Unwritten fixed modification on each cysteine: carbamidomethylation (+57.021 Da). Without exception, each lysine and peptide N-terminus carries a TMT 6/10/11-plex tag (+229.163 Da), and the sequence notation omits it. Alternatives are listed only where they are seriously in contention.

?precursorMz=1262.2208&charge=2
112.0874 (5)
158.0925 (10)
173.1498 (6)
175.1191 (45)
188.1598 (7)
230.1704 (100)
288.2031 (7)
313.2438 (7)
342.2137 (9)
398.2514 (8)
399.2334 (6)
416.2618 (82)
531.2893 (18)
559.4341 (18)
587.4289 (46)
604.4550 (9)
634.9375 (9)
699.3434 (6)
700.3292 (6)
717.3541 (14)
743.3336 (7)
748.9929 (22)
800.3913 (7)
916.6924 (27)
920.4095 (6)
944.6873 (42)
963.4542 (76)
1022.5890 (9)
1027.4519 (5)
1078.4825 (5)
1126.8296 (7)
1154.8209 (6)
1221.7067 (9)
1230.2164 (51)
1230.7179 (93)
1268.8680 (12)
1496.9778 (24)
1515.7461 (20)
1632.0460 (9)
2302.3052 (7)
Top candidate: KKPLNIDYM[Oxidation]GEDQLR [99%]
PTMs: oxidation on M9; Monoisotopic mass: 2522.4135 Da; Error: +5.4 ppm; Share of listed intensity explained: 89%; Bond coverage: 10 of 14; Protein: Troponin T, slow skeletal muscle (Tnnt1, O88346); Species: Mus musculus; Observed mass: 2522.427 Da; Stretches of unproven order: P3-L4, I6-D7, Y8-M9, G10-E11
Annotated peaks:
mz,ion
175.12,y1+
288.20,y2+
416.26,y3+
531.29,y4+
717.35,y6+
1027.45,y8+
587.43,b1+
944.69,b2+
1154.82,b4+
1268.87,b5+
1496.98,b7+
748.99,b7++
158.09,y1-NH3+
398.25,y3-H2O+
399.23,y3-NH3+
699.34,y6-H2O+
700.33,y6-NH3+
800.39,y7-CH4SO+
963.45,y8-CH4SO+
1078.48,y9-CH4SO+
1515.75,y13-CH4SO+
559.43,a1+
916.69,a2+
1126.83,a4+
1230.22,parent-CH4SO++
112.09,imm R-NH3
230.17,cleaved tag
1230.72,parent-CH4SO++ isotope

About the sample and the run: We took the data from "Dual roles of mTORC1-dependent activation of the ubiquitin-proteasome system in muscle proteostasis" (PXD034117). Sample species: Mus musculus. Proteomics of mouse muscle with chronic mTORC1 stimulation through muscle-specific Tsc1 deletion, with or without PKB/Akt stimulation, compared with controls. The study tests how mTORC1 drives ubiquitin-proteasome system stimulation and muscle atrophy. Sample details: material: skeletal muscle. Proteins were subjected to digestion with trypsin. The instrument used was Q Exactive HF.